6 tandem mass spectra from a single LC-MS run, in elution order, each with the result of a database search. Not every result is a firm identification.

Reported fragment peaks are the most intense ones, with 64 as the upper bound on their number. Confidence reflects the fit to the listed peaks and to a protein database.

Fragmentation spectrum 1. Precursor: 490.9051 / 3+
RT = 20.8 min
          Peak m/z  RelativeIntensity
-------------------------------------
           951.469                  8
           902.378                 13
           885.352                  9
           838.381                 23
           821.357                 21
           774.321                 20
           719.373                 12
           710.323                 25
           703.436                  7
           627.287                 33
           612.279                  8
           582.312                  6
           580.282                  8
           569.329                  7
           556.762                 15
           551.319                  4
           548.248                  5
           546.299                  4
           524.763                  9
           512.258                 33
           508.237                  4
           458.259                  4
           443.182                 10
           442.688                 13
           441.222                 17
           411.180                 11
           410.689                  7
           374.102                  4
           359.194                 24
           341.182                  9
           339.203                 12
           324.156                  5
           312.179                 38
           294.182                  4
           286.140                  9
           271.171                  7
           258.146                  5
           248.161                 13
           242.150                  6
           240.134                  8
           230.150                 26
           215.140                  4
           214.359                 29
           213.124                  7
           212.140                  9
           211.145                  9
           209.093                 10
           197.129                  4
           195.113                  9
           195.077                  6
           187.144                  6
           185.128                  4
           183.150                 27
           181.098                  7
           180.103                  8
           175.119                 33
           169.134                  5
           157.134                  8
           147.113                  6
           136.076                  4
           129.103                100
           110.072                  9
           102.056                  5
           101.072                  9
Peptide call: TKEPIQM(+15.99)DAEHR
How sure: secure
Interpreted peaks: y1 +R at 175.119; y2 +H at 312.179; y3 +E at 441.222; y4 +A at 512.258; y5 +D at 627.287; y6 +M(+15.99) at 774.321; y7 +Q at 902.378; y8^2+ +I at 508.237; y9^2+ +P at 556.762; b2 +TK at 230.150; b3 +E at 359.194; b3^2+ at 180.103; b5 +PI at 569.329; y6-64 at 710.323; y7-64 at 838.381; y7-17 at 885.352; y7-18^2+ at 442.688; y7-17^2+ at 443.182; y8-64 at 951.469; y9-64^2+ at 524.763; y9-17^2+ at 548.248; y10-18^2+ at 612.279; b2-18 at 212.140; b2-17 at 213.124; b3-18 at 341.182; b5-18 at 551.319; PI-28 internal at 183.150; PI internal at 211.145; KE-18 internal at 240.134; IQ internal at 242.150; KE internal at 258.146; PIQ internal at 339.203; immonium Q at 101.072; immonium E at 102.056; immonium H at 110.072

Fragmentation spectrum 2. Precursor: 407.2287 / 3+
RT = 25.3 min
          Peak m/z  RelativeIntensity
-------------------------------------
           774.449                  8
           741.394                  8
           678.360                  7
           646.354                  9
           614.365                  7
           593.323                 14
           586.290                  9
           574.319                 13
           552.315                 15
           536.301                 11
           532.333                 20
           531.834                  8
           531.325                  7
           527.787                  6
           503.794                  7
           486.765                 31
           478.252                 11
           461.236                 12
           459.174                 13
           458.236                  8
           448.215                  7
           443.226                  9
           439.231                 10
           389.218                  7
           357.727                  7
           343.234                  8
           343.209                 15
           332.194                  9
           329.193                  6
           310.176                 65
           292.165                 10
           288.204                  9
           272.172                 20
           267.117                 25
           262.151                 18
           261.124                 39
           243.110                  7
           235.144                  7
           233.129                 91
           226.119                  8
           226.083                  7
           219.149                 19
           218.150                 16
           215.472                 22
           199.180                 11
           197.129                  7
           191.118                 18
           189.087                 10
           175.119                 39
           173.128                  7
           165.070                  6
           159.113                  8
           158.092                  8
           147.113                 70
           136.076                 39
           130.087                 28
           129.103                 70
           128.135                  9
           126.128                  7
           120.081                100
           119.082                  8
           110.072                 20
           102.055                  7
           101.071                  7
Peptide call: no peptide assigned

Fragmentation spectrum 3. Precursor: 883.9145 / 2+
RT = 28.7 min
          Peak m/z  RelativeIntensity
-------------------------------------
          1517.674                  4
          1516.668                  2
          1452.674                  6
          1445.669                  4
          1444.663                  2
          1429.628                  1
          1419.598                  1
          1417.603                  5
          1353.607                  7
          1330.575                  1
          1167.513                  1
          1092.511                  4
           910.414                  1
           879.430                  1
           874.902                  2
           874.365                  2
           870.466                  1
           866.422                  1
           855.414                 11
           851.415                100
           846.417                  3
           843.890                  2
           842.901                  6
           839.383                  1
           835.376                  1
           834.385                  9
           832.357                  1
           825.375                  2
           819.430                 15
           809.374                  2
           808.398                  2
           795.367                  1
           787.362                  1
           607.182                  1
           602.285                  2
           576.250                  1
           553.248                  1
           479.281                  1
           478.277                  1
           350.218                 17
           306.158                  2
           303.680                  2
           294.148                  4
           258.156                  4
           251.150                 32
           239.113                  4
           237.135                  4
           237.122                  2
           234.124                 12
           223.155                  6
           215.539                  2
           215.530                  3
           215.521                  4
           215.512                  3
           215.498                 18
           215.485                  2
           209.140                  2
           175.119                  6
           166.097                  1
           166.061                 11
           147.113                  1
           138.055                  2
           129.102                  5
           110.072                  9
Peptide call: IHVSYQETQQMQM(+15.99)K
How sure: probable
Interpreted peaks: y1 +K at 147.113; y2 +M(+15.99) at 294.148; y4 +MQ at 553.248; y7 +TQQ at 910.414; y9 +QE at 1167.513; y10 +Y at 1330.575; y11 +S at 1417.603; y12 +V at 1516.668; b2 +IH at 251.150; b3 +V at 350.218; y1-18 at 129.102; y7-64 at 846.417; y11-64 at 1353.607; y12-64 at 1452.674; a2 at 223.155; precursor-18^2+ at 874.902; immonium H at 110.072

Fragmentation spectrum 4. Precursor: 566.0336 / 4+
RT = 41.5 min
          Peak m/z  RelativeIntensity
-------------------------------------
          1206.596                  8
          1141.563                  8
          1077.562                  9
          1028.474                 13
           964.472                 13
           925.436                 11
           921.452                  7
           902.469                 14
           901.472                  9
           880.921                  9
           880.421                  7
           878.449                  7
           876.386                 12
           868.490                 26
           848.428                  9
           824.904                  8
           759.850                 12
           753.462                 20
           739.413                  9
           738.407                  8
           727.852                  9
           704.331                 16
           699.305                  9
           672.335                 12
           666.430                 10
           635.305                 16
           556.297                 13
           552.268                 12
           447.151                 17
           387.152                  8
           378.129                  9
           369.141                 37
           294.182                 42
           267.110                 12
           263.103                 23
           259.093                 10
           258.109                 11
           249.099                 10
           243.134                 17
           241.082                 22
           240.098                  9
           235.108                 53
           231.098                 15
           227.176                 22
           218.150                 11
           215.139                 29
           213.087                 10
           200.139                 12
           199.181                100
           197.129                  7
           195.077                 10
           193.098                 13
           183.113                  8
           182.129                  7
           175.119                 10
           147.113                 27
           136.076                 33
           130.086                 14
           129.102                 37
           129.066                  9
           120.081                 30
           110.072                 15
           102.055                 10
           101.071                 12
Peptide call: LLEEQLQHEISNKM(+15.99)EEFK
How sure: secure
Interpreted peaks: y1 +K at 147.113; y2 +F at 294.182; y4 +EE at 552.268; y5 +M(+15.99) at 699.305; y8 +SNK at 1028.474; y9 +I at 1141.563; y11^2+ +HE at 704.331; y13^2+ +LQ at 824.904; b2 +LL at 227.176; y1-18 at 129.102; y1-17 at 130.086; y5-64 at 635.305; y8-64 at 964.472; y9-64 at 1077.562; y10-64 at 1206.596; y11-64^2+ at 672.335; y12-17^2+ at 759.850; y14-17^2+ at 880.421; a2 at 199.181; EEQ-18 internal at 369.141; EEQ internal at 387.152; immonium Q at 101.071; immonium E at 102.055; immonium H at 110.072; immonium F at 120.081; y14-17^2+ isotope at 880.921

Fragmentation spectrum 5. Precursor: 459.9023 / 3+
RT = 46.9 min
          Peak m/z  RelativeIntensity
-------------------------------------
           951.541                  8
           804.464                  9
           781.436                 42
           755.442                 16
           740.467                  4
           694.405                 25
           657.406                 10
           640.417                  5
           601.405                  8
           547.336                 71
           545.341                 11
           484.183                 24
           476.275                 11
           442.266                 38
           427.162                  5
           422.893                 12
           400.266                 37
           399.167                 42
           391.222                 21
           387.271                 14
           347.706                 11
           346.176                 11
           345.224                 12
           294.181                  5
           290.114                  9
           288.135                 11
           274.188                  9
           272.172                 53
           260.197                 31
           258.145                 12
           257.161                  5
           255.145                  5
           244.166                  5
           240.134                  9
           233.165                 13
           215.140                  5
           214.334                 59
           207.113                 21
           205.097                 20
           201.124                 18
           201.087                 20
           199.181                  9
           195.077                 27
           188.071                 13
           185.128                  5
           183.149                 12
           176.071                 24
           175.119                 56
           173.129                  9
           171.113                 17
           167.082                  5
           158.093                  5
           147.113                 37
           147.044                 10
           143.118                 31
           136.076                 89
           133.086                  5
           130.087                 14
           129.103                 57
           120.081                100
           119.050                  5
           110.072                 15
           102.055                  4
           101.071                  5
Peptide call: not identified

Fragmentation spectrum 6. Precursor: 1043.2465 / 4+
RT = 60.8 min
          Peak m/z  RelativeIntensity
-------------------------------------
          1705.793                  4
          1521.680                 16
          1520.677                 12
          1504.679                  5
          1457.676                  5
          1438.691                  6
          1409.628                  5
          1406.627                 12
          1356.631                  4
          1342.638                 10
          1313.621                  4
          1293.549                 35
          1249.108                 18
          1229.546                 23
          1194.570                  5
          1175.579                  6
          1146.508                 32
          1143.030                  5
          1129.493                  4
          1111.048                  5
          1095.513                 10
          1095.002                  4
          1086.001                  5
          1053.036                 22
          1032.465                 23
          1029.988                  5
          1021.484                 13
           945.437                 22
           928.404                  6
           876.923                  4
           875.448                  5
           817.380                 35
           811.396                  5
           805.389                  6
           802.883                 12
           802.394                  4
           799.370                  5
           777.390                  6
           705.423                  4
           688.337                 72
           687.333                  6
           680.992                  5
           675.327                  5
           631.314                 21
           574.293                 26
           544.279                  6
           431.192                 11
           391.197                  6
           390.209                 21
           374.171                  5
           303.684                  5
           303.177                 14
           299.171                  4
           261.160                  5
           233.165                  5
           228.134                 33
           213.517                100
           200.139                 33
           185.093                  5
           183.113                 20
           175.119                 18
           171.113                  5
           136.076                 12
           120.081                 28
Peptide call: QVYGLNFASKEEATTFSNAM(+15.99)LFALNIM(+15.99)NSQEGGPSSQR
How sure: probable
Interpreted peaks: y1 +R at 175.119; y2 +Q at 303.177; y3 +S at 390.209; y5 +PS at 574.293; y6 +G at 631.314; y7 +G at 688.337; y8 +E at 817.380; y9 +Q at 945.437; y10 +S at 1032.465; y11 +N at 1146.508; y12 +M(+15.99) at 1293.549; y13 +I at 1406.627; y14 +N at 1520.677; b2 +QV at 228.134; b3 +Y at 391.197; b19^2+ at 1029.988; y8-18 at 799.370; y9-17 at 928.404; y11-17 at 1129.493; y12-64 at 1229.546; y13-64 at 1342.638; b3-17 at 374.171; b4-17 at 431.192; b5-17 at 544.279; b7-17 at 805.389; b8-18 at 875.448; b12-17^2+ at 675.327; b15-18^2+ at 811.396; b19-17^2+ at 1021.484; b20-17^2+ at 1095.002; a2 at 200.139; GL internal at 171.113; PS internal at 185.093; LF-28 internal at 233.165; LF internal at 261.160; ALN internal at 299.171; immonium F at 120.081; immonium Y at 136.076; b20-17^2+ isotope at 1095.513; y14 isotope at 1521.680

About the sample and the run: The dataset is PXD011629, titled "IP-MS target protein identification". The sample: material: SDS-PAGE gel band of immunoprecipitate; treatment: immunoprecipitation with monoclonal antibody; extract: antibody pull-down, in-gel digest. Enzymatic digestion was performed using trypsin. Tandem mass spectra were obtained by HCD.